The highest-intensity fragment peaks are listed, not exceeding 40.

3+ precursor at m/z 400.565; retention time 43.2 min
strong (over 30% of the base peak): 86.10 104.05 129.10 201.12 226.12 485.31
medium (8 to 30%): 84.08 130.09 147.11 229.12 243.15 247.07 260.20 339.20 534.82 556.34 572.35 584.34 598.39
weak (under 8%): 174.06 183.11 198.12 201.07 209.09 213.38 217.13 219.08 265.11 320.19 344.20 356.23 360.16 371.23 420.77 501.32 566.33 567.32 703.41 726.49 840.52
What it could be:
1. MDLNKIPQIK 0.99
Modified residues: none
Molecular formula: C53H94N14O15S
Monoisotopic mass: 1198.6744 Da
Matched intensity: 83%
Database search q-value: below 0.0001
Measured neutral mass: 1198.673 Da
What each peak is: 147.11 is y1, 260.20 is y2, 485.31 is y4, 598.39 is y5, 726.49 is y6, 840.52 is y7, 420.77 is y7 2+, 534.82 is y9 2+, 247.07 is b2, 360.16 is b3, 129.10 is y1-H2O, 130.09 is y1-NH3, 371.23 is y3-NH3, 219.08 is a2, 198.12 is internal PQ-CO, 201.12 is internal DL-CO, 226.12 is internal PQ, 229.12 is internal DL, 243.15 is internal NK, 339.20 is internal IPQ, 356.23 is internal LNK, 84.08 is imm(K-NH3), 86.10 is imm(L/I), 104.05 is imm(M)

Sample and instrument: Sampled organism(s): Maribacter sp. MAR_2009_72. Sample details: strain: MAR_2009_72 (DSM 29384); material: cells; medium: HaHa_100V with 0.3 g/L casamino acids; treatment: galactose; dose: 2 g/L; time: harvest at OD600 0.25. Digest: trypsin. Fragment spectra were generated by HCD and measured on Q Exactive HF.